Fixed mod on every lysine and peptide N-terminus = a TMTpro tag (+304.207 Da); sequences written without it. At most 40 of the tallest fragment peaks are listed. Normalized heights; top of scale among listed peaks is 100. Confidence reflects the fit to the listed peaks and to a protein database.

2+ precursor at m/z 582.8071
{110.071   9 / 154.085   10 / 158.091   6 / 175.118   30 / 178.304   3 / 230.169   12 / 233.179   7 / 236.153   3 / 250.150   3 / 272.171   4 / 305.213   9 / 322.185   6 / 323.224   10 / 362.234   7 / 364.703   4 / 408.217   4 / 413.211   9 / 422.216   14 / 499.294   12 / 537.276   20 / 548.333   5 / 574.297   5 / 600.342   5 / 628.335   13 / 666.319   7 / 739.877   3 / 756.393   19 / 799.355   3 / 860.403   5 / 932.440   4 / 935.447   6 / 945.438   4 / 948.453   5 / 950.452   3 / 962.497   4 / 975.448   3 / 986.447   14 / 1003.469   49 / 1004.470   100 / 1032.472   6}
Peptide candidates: {"GHEQSFR": "near certain, 99%"}
Mods: only the fixed ones
Molecular formula: C44[13C]7H78N14[15N]2O15
Theoretical neutral mass: 1163.6008 Da
Error: -1.0 ppm
Intensity explained: 38%
Backbone bonds with an ion: 6 of 6
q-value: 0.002
Observed mass: 1163.600 Da
Peak labels: 175.118 [y1 +R]; 322.185 [y2 +F]; 537.276 [y4 +QS]; 666.319 [y5 +E]; 362.234 [b1 +G]; 499.294 [b2 +H]; 628.335 [b3 +E]; 756.393 [b4 +Q]; 422.216 [b5^2 +S]; 158.091 [y1-NH3]; 413.211 [b5-H2O^2]; 600.342 [a3]; 574.297 [precursor-NH3^2]; 110.071 [imm(H)]; 305.213 [whole tag]

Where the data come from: Material from Mus musculus was analysed. Sample conditions: strain: C57BL/6J; genotype: wild type; mixed in run: ages 6, 15, 24 and 30 months. The digesting enzyme was trypsin. Recorded on Orbitrap Fusion Lumos.